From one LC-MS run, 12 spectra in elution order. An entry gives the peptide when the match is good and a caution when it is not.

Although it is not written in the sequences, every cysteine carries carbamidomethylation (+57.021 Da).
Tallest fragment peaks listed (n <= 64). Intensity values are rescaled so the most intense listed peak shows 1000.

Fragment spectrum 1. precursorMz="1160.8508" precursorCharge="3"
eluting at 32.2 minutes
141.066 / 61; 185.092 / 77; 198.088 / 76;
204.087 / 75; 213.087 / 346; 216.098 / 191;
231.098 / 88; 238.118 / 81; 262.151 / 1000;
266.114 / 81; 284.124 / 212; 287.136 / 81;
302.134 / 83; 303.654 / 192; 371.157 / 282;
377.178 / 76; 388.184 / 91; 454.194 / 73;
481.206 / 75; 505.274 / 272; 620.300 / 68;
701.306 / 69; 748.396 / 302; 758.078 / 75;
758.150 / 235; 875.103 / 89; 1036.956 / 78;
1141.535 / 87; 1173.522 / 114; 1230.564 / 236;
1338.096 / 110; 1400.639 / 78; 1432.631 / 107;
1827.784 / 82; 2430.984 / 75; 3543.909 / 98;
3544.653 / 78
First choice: ETASQTTSSEISSVM[Oxidation]VGETEASSSSQDKDKDSR - highly likely
Explained intensity: 64%
Bond coverage: 10 of 32
Species: Homo sapiens
Marked peaks: 262.151 y2, 377.178 y3, 505.274 y4, 620.300 y5, 748.396 y6, 1036.956 y19^2, 1173.522 y22^2, 1338.096 y25^2, 231.098 b2, 302.134 b3, 213.087 b2-18, 284.124 b3-18, 371.157 b4-18, 701.306 b7-18, 198.088 int(SQ-18), 216.098 int(SQ), 287.136 int(ASQ), 388.184 int(TASQ)

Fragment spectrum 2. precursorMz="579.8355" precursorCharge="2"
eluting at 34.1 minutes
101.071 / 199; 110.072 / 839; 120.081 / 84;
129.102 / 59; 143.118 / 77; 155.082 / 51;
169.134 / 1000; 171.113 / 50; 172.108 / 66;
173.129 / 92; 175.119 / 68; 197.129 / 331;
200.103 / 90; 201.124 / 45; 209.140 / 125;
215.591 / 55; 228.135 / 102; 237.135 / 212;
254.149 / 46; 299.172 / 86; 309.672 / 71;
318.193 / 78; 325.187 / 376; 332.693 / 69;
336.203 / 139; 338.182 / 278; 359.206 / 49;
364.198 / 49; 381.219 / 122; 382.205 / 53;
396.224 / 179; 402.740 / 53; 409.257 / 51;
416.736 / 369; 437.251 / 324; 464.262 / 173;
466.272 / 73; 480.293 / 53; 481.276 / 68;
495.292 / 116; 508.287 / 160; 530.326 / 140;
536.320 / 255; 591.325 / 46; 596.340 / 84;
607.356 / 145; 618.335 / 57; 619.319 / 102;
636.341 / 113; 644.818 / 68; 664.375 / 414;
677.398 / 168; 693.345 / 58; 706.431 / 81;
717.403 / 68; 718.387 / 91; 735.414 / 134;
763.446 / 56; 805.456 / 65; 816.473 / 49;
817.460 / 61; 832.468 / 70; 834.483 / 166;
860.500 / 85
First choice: LNPGLTPKYR - almost certain
Explained intensity: 21%
Bond coverage: 8 of 9
Species: Zea mays
Marked peaks: 175.119 y1, 338.182 y2, 466.272 y3, 664.375 y5, 332.693 y5^2, 834.483 y7, 228.135 b2, 325.187 b3, 382.205 b4, 495.292 b5, 596.340 b6, 816.473 y7-18, 817.460 y7-17, 364.198 b4-18

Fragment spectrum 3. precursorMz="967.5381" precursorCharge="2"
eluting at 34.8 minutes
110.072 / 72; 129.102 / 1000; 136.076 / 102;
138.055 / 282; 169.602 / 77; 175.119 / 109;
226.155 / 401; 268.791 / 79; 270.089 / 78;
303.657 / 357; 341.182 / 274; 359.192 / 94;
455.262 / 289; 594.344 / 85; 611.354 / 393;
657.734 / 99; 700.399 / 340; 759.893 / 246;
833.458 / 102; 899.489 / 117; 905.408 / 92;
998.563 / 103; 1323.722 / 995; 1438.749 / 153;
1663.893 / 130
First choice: AAKPKDPVEVAQPSEVLR - highly likely
Explained intensity: 43%
Bond coverage: 7 of 17
Species: Homo sapiens
Marked peaks: 175.119 y1, 700.399 y6, 899.489 y8, 998.563 y9, 1323.722 y12, 1438.749 y13, 1663.893 y15, 611.354 b6, 341.182 int(PKD)

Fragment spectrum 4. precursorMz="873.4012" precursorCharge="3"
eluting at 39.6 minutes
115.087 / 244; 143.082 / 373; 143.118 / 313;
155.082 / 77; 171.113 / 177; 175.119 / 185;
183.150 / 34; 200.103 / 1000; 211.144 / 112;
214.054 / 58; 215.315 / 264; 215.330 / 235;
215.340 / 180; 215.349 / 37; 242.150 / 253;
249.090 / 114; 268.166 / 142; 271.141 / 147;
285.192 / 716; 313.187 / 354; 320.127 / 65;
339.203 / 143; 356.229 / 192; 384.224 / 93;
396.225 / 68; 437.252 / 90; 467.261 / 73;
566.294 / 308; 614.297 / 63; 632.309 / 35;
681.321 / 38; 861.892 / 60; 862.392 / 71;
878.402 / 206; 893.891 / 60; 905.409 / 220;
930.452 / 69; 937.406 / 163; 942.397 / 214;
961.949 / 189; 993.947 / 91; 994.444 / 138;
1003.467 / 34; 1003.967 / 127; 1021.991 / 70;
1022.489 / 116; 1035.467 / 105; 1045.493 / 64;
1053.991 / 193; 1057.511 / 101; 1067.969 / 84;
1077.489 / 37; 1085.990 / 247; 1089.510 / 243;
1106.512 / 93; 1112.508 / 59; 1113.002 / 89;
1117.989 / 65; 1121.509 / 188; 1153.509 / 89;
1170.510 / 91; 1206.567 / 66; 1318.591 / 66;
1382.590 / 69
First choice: unknown

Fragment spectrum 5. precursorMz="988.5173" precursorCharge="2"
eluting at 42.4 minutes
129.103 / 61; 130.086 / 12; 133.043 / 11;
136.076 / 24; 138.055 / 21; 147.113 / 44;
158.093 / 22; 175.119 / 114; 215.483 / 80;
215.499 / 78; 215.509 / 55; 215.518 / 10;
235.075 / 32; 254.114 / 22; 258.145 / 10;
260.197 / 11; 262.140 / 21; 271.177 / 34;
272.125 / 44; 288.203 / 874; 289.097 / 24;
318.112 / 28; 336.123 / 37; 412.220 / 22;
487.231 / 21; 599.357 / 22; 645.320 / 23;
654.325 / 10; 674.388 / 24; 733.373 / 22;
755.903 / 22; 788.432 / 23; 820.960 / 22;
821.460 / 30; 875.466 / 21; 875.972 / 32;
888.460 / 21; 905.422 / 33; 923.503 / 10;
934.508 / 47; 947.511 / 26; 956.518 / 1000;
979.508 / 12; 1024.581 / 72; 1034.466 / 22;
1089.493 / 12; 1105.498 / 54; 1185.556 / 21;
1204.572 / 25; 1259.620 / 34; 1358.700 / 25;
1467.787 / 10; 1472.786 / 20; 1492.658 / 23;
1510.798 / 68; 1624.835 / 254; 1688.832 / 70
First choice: SM[Oxidation]TLPSYRPAPLVSGDLR - highly likely
Explained intensity: 73%
Bond coverage: 5 of 17
Species: Homo sapiens
Marked peaks: 175.119 y1, 288.203 y2, 1024.581 y10, 820.960 y15^2, 235.075 b2, 336.123 b3, 1688.832 b16, 158.093 y1-17, 271.177 y2-17, 1510.798 y14-17, 755.903 y14-17^2, 272.125 b3-64, 318.112 b3-18, 888.460 b8-64, 1624.835 b16-64, 956.518 parent-64^2, 979.508 parent-18^2, 136.076 Y immonium, 821.460 y15^2 iso1

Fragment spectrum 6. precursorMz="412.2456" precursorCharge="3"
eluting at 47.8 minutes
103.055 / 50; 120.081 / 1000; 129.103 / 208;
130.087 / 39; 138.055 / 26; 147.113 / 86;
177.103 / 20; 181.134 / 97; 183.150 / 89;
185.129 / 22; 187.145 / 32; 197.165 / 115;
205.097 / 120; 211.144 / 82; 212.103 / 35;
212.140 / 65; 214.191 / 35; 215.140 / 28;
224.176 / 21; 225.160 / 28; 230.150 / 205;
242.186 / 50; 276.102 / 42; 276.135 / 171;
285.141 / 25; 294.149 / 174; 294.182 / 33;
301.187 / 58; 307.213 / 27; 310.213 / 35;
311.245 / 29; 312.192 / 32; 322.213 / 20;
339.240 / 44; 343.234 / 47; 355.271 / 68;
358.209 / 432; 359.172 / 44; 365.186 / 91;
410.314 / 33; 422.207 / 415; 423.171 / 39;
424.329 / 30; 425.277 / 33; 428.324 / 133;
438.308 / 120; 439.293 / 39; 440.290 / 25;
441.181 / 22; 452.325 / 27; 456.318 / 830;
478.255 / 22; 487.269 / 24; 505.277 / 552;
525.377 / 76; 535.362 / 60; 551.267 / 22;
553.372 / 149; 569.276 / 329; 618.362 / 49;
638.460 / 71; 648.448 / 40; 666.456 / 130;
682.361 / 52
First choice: KLTLPLFGAM[Oxidation]K - almost certain
Explained intensity: 88%
Bond coverage: 9 of 10
Species: Homo sapiens
Marked peaks: 147.113 y1, 294.149 y2, 365.186 y3, 422.207 y4, 569.276 y5, 285.141 y5^2, 682.361 y6, 242.186 b2, 343.234 b3, 456.318 b4, 553.372 b5, 666.456 b6, 129.103 y1-18, 130.087 y1-17, 230.150 y2-64, 301.187 y3-64, 358.209 y4-64, 505.277 y5-64, 618.362 y6-64, 224.176 b2-18, 225.160 b2-17, 438.308 b4-18, 439.293 b4-17, 535.362 b5-18, 648.448 b6-18, 214.191 a2, 428.324 a4, 525.377 a5, 638.460 a6, 177.103 int(FG-28), 183.150 int(LP-28), 187.145 int(LT-28), 205.097 int(FG), 211.144 int(LP), 215.140 int(LT), 276.102 int(GAM[Oxidation]), 276.135 int(FGA), 294.182 int(TLP-18), 312.192 int(TLP), 423.171 int(FGAM[Oxidation]), 425.277 int(LTLP), 120.081 F immonium

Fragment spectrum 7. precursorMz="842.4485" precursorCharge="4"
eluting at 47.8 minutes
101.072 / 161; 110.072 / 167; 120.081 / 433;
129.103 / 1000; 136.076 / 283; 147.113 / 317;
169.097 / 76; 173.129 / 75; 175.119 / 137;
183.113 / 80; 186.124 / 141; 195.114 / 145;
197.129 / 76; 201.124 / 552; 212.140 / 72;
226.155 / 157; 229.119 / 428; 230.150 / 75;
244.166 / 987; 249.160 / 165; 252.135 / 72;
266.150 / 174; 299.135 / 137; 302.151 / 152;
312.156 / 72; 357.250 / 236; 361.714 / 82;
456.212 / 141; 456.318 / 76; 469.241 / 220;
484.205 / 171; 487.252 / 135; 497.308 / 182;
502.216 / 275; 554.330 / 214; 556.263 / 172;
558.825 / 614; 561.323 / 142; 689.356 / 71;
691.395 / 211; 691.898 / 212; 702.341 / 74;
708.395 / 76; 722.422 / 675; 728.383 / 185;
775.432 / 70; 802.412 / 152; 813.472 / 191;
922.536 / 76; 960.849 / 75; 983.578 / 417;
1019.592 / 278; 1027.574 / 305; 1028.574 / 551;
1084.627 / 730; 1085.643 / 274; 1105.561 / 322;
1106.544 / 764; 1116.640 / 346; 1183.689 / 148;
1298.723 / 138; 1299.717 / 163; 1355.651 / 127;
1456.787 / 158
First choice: ETKQFFLQFHFKM[Oxidation]EKPPAPPSLPAGPPGVK - highly likely
Explained intensity: 37%
Bond coverage: 9 of 29
Species: Homo sapiens
Marked peaks: 147.113 y1, 497.308 y5, 249.160 y5^2, 554.330 y6, 722.422 y8, 361.714 y8^2, 922.536 y10, 1019.592 y11, 1116.640 y12, 558.825 y12^2, 691.395 y15^2, 960.849 y26^3, 487.252 b4, 129.103 y1-18, 469.241 b4-18, 252.135 int(GPP), 266.150 int(PPA), 101.072 Q immonium, 110.072 H immonium, 120.081 F immonium, 691.898 y15^2 iso1

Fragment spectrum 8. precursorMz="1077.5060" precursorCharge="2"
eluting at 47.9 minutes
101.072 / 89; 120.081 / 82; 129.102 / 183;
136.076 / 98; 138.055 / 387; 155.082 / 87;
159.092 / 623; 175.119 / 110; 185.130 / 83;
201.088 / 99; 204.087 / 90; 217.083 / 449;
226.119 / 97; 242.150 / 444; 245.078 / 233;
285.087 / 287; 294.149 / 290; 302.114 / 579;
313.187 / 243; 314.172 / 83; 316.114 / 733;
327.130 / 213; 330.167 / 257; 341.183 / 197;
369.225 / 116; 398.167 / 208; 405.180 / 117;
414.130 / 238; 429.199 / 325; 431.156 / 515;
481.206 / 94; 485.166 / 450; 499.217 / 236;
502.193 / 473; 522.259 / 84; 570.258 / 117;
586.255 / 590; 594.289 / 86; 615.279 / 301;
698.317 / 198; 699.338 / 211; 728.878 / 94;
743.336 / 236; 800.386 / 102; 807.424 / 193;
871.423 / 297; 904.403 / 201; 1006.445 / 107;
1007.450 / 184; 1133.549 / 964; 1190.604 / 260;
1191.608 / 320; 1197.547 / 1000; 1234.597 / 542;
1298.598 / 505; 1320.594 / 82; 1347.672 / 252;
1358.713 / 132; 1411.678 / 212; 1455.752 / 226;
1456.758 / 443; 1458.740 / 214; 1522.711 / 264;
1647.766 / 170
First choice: WDEALQLTPNDATLYEM[Oxidation]K - almost certain
Explained intensity: 62%
Bond coverage: 12 of 17
Species: Homo sapiens
Marked peaks: 294.149 y2, 586.255 y4, 699.338 y5, 800.386 y6, 871.423 y7, 1197.547 y10, 1298.598 y11, 1411.678 y12, 302.114 b2, 431.156 b3, 502.193 b4, 615.279 b5, 743.336 b6, 129.102 y1-18, 405.180 y3-18, 522.259 y4-64, 807.424 y7-64, 1133.549 y10-64, 1234.597 y11-64, 1347.672 y12-64, 1522.711 y13-17, 313.187 int(ALQ), 314.172 int(EAL), 316.114 int(DEA), 327.130 int(PND), 398.167 int(PNDA), 429.199 int(DEAL), 499.217 int(PNDAT), 101.072 Q immonium, 136.076 Y immonium, 159.092 W immonium

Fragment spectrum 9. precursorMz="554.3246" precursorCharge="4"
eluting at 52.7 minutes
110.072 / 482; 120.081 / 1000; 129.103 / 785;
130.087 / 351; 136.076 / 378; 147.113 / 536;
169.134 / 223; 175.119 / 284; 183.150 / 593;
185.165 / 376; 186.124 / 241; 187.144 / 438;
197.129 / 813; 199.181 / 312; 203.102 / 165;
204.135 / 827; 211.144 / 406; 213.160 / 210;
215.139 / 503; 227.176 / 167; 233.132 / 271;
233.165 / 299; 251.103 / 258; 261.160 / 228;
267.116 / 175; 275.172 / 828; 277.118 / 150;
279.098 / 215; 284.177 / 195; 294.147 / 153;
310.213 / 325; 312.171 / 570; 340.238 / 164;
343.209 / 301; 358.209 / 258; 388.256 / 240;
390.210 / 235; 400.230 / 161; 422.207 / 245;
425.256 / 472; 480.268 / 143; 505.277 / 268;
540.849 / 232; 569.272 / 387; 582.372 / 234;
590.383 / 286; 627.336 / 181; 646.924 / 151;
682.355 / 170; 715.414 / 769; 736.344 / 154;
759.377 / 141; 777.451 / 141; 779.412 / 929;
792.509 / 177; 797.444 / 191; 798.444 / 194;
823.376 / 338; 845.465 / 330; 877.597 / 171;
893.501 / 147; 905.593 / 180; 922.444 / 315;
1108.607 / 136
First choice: M[Oxidation]FLRGDSVIVVLRNPLIAGK - highly likely
Explained intensity: 31%
Bond coverage: 9 of 19
Species: Homo sapiens
Marked peaks: 147.113 y1, 204.135 y2, 275.172 y3, 388.256 y4, 540.849 y10^2, 590.383 y11^2, 646.924 y12^2, 736.344 b6, 823.376 b7, 922.444 b8, 129.103 y1-18, 130.087 y1-17, 186.124 y2-18, 759.377 b7-64, 267.116 a2, 120.081 F immonium
Probably co-isolated: LTLPLFGAM[Oxidation]K, 2+, precursor 553.82. Ions: 215.139 b2, 294.147 y2, 422.207 y4, 569.272 y5, 682.355 y6, 779.412 y7

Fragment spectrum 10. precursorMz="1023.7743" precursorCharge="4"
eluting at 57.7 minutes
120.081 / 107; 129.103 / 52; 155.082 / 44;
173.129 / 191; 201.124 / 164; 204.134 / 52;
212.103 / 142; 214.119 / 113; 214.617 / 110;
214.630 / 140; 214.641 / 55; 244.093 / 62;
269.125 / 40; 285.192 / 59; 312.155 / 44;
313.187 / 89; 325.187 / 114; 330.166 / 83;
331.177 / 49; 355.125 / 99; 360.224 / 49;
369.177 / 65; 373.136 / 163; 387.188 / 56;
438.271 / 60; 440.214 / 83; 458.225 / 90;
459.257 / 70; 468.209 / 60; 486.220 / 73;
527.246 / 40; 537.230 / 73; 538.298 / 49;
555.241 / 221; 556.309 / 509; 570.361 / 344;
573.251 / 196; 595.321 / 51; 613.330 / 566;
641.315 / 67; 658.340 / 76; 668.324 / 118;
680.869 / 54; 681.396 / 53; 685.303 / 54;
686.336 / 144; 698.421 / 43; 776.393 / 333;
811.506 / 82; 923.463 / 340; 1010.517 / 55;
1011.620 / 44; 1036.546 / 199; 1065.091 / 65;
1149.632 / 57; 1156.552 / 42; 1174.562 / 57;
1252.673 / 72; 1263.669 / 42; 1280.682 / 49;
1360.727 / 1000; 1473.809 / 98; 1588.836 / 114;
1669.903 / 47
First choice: unassigned

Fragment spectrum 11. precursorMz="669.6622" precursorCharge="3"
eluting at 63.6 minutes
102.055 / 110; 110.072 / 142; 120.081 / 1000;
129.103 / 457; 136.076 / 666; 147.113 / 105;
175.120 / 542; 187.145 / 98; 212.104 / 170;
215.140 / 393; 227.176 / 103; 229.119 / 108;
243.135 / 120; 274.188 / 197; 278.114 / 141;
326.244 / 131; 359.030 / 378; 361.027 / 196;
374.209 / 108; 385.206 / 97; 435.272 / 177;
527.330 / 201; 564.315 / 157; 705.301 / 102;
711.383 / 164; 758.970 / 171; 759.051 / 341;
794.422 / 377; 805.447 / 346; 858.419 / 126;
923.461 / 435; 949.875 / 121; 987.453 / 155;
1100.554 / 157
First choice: YNLMNSAIIEM[Oxidation]FEFIR - almost certain
Explained intensity: 59%
Bond coverage: 8 of 15
Species: Homo sapiens
Marked peaks: 175.120 y1, 435.272 y3, 564.315 y4, 711.383 y5, 858.419 y6, 987.453 y7, 1100.554 y8, 278.114 b2, 794.422 y6-64, 923.461 y7-64, 705.301 b6-18, 215.140 int(IE-28), 227.176 int(II), 243.135 int(IE), 102.055 E immonium, 120.081 F immonium, 136.076 Y immonium

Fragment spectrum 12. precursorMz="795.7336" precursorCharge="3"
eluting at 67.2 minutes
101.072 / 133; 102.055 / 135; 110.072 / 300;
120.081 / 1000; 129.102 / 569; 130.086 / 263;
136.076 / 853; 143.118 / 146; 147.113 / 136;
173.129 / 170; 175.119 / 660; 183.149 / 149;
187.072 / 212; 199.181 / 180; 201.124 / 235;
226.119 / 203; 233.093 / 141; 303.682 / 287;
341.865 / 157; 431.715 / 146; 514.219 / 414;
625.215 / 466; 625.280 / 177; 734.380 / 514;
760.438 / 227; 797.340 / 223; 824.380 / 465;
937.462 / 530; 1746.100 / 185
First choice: no confident match

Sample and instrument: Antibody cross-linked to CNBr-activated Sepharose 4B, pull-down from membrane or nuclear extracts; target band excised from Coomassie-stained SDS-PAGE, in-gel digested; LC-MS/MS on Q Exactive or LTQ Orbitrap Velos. Conditions of this sample: material: SDS-PAGE gel band of immunoprecipitate; treatment: immunoprecipitation with monoclonal antibody; extract: antibody pull-down, in-gel digest. Proteolysis: trypsin. MS2 fragmentation method: HCD.